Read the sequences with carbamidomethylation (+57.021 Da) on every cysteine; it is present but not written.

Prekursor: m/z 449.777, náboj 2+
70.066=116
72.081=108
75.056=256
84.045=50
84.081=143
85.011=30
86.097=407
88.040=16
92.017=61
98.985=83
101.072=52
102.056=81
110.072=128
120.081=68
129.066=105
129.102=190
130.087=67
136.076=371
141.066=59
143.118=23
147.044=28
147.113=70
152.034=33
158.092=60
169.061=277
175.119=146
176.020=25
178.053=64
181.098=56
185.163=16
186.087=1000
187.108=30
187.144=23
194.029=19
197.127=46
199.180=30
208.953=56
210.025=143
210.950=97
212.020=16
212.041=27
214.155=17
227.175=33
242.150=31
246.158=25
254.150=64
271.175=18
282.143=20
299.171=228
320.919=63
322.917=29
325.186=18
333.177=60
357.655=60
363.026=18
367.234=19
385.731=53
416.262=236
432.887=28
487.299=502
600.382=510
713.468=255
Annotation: 186.087: b2+, 600.382: y6+, 487.299: y5+, 86.097: immonium L/I, 169.061: b2-NH3+, 713.468: y7+, 416.262: y4+, 299.171: b3+, 175.119: y1+, 129.066: AG internal, 158.092: a2+, 101.072: immonium Q, 84.045: immonium Q-NH3, 227.175: IL internal, 242.150: QI internal, 199.180: IL-CO internal, 246.158: y2+, 282.143: b3-NH3+, 271.175: a3+, 214.155: QI-CO internal
Top hit: GQILAGLAR
Confidence: confident
Molecular formula: C39H71N13O11; Matched intensity: 57%; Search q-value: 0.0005; Protein's organism: Pseudomonas aeruginosa; Residues whose order the peaks leave open: G1-Q2, G6-L7

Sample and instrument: The analysed material came from Pseudomonas aeruginosa PAO1. Sample details: strain: PAO1; material: cell lysate; medium: iron-starvation medium. Cleaved with trypsin. Which instrument? Q Exactive.